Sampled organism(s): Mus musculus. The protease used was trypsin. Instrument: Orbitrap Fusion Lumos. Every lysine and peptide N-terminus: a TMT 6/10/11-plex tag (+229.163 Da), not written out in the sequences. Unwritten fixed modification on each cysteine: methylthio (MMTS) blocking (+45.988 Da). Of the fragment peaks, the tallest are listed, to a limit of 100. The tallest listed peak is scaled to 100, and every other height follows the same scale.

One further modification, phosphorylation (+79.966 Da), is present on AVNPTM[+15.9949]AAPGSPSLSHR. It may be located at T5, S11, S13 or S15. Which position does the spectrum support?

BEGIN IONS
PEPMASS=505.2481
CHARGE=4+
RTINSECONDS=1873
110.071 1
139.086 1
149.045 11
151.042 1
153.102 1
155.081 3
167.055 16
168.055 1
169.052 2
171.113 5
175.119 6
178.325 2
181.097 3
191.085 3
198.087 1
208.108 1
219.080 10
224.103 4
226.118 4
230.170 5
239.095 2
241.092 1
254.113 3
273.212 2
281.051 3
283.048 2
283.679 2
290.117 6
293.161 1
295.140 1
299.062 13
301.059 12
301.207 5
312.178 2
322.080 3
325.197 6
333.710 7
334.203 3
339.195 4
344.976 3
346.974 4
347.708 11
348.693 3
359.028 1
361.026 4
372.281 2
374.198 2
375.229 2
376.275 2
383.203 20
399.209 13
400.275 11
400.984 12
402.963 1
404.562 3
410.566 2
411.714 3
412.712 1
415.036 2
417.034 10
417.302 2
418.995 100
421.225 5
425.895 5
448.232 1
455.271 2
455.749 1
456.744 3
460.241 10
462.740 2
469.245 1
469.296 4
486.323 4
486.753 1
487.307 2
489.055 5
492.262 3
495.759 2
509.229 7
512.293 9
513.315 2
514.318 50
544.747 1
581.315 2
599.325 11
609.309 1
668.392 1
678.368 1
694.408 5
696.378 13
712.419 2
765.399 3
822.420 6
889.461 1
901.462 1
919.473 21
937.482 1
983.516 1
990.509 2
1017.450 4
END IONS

Answer: S11 (AVNPTM[+15.9949]AAPGS[+79.9663]PSLSHR). y6++ at 348.693, y5 at 599.325 and y6 at 696.378 will fit S11 but will not fit S13. The assignment to S11 agrees with y3 at 399.209, y5 at 599.325 and y6 at 696.378, while the assignment to S15 does not. S11 fits y9++ at 509.229, b5 at 712.419 and y9 at 1017.450; the alternative, T5, fails to.

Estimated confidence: 0.99
Peaks accounted for: 110.071 [imm. H] | 175.119 [y1] | 226.118 [int(APG)] | 230.170 [intact tag] | 273.212 [a1] | 290.117 [int(M[+15.9949]AA)] | 301.207 [b1] | 312.178 [y2] | 322.080 [int(PGS[+79.9663])] | 348.693 [y6++] | 372.281 [a2] | 383.203 [y7-H3PO4++] | 399.209 [y3] | 400.275 [b2] | 411.714 [y8-H3PO4++] | 460.241 [y9-H3PO4++] | 486.323 [a3] | 495.759 [y10-H3PO4++] | 509.229 [y9++] | 512.293 [y4] | 514.318 [b3] | 544.747 [y10++] | 581.315 [y5-H2O] | 599.325 [y5] | 678.368 [y6-H2O] | 694.408 [b5-H2O] | 696.378 [y6] | 712.419 [b5] | 765.399 [y7-H3PO4] | 822.420 [y8-H3PO4] | 919.473 [y9-H3PO4] | 983.516 [b8-H2O] | 990.509 [y10-H3PO4] | 1017.450 [y9]